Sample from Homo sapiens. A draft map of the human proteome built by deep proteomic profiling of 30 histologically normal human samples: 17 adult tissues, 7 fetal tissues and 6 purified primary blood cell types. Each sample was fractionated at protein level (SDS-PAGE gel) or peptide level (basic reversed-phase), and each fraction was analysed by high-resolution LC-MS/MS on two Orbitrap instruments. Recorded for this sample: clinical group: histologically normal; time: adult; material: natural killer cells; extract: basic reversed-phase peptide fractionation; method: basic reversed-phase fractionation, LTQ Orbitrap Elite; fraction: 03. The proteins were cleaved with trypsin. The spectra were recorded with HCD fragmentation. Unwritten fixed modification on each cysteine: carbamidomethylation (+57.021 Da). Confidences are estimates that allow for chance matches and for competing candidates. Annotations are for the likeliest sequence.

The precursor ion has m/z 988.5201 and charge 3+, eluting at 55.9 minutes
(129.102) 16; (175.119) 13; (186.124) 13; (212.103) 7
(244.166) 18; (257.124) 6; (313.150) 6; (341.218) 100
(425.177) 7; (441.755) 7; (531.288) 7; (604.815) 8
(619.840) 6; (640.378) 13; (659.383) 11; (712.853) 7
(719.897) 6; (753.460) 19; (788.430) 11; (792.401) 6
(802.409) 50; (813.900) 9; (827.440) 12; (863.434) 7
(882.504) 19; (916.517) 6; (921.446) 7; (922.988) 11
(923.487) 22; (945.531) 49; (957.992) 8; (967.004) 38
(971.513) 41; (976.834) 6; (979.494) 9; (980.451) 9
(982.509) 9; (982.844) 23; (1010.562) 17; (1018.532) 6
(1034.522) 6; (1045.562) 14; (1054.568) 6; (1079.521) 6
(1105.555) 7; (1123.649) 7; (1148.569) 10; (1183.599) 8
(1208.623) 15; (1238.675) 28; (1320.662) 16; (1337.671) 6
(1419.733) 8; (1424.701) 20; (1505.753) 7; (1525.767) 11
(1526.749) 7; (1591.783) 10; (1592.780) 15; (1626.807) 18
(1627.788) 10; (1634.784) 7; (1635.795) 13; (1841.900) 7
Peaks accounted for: 175.12 -> y1, 531.29 -> y4, 659.38 -> y5, 788.43 -> y6, 916.52 -> y7, 1045.56 -> y8, 1208.62 -> y9, 604.82 -> y9++, 1337.67 -> y10, 1424.70 -> y11, 712.85 -> y11++, 1626.81 -> y13, 813.90 -> y13++, 863.43 -> y14++, 640.38 -> b5, 753.46 -> b6, 882.50 -> b7, 441.76 -> b7++, 1010.56 -> b8, 1123.65 -> b9, 1238.68 -> b10, 619.84 -> b10++, 719.90 -> b12++, 982.51 -> precursor-H2O+++, 982.84 -> precursor-NH3+++
Call: RIQEIIEQLDVTTSEYEKEKLNER (99%)
Modifications: none
Theoretical neutral mass: 2962.5247 Da
Mass error: +4.6 ppm
Matched intensity: 34%
Observed mass: 2962.538 Da